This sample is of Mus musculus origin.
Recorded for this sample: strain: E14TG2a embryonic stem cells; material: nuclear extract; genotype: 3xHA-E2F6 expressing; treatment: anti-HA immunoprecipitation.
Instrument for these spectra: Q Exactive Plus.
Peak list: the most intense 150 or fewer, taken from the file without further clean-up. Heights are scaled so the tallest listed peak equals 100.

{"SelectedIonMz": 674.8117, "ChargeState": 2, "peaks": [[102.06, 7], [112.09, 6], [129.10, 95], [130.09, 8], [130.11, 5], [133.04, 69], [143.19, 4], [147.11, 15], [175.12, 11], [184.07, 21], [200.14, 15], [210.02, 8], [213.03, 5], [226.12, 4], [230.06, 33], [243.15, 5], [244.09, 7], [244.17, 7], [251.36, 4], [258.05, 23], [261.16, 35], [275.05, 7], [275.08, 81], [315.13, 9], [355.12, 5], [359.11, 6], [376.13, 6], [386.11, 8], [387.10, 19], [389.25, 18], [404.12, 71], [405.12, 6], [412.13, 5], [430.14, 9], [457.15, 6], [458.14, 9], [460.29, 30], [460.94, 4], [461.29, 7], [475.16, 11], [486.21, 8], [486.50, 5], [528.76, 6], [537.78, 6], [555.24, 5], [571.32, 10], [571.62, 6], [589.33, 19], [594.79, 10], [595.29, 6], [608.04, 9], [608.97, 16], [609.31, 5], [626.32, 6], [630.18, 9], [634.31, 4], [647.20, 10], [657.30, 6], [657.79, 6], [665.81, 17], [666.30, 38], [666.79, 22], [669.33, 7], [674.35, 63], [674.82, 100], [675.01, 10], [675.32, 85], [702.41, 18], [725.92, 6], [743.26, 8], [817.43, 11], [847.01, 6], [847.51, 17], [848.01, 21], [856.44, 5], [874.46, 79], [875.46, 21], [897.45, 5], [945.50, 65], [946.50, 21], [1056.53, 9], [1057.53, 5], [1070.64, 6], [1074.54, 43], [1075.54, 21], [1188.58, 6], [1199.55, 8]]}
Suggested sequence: C[Carbamidomethyl]NEAGDIEAKNK
ID confidence: confident
Mods: carbamidomethylation on C1
Molecular formula: C53H89N17O22S
Monoisotopic mass: 1347.6089 Da
Precursor error: -0.0 ppm
Matched intensity: 65%
Observed mass: 1347.609 Da
Residues whose order the peaks leave open: none
What each peak is: imm E = 102.06 | y1-18 = 129.10 | y1-17 = 130.09 | y1-18 13C = 130.11 | a1 = 133.04 | y1 = 147.11 | internal AK = 200.14 | y2-18 = 243.15 | internal NE = 244.09 | b2-17 = 258.05 | y2 = 261.16 | b2 = 275.08 | internal NEA = 315.13 | a3 = 376.13 | b3-18 = 386.11 | b3-17 = 387.10 | y3 = 389.25 | b3 = 404.12 | b3 13C = 405.12 | b4-18 = 457.15 | b4-17 = 458.14 | y4 = 460.29 | y4 13C = 461.29 | b4 = 475.16 | y10-18(2+) = 528.76 | y10(2+) = 537.78 | y5-18 = 571.32 | y5 = 589.33 | y11(2+) = 594.79 | y11(2+) 13C = 595.29 | b6-17 = 630.18 | b6 = 647.20 | p-18(2+) = 665.81 | p-17(2+) = 666.30 | p-17(2+) 13C = 666.79 | y6 = 702.41 | b7-17 = 743.26 | y7 = 817.43 | y8-18 = 856.44 | y8 = 874.46 | y8 13C = 875.46 | y9 = 945.50 | y9 13C = 946.50 | y10-18 = 1056.53 | y10-18 13C = 1057.53 | y10 = 1074.54 | y10 13C = 1075.54 | y11 = 1188.58